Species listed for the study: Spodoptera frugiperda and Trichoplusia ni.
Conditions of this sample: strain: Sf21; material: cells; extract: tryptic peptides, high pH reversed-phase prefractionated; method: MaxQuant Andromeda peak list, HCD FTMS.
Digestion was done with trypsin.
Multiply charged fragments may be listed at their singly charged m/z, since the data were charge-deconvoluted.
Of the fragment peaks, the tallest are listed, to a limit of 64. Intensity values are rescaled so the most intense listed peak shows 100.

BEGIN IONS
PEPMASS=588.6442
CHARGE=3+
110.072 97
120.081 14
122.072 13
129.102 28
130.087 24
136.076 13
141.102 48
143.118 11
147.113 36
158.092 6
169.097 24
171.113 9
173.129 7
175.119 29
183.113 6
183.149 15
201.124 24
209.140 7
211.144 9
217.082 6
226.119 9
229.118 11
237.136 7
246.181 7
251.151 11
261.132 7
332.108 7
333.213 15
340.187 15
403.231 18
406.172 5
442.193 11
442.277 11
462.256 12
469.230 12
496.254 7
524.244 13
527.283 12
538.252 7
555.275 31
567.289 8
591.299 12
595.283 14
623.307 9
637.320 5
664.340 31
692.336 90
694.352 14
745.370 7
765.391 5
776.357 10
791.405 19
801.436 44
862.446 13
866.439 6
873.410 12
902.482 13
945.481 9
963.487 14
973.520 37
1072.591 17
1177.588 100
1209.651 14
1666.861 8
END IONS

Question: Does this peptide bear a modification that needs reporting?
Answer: No, nothing to report.

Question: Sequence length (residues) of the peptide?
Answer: Residue count: 17.

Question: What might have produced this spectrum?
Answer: PAGSELHVATPIEESVK, very high

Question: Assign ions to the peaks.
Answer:
ion	m/z
imm H	110.07
y1-18	129.10
y1-17	130.09
a2	141.10
internal VA-28	143.12
y1	147.11
b2	169.10
internal VA	171.11
internal PI-28	183.15
internal HV-28	209.14
internal PI	211.14
internal SE	217.08
b3	226.12
internal HV	237.14
y2	246.18
internal LH	251.15
y3	333.21
internal PIE	340.19
b5	442.19
y4	462.26
internal PIEE	469.23
a6	527.28
b6	555.28
y5	591.30
a7	664.34
b7	692.34
b8	791.41
y7	801.44
b9	862.45
y8	902.48
b10-18	945.48
b10	963.49
y9	973.52
y10	1072.59
y11	1209.65
y16	1666.86

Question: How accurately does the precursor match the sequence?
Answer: Against the calculated m/z of 588.6440, the error is +0.4 ppm.

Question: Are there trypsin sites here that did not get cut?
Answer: Missed sites: 0.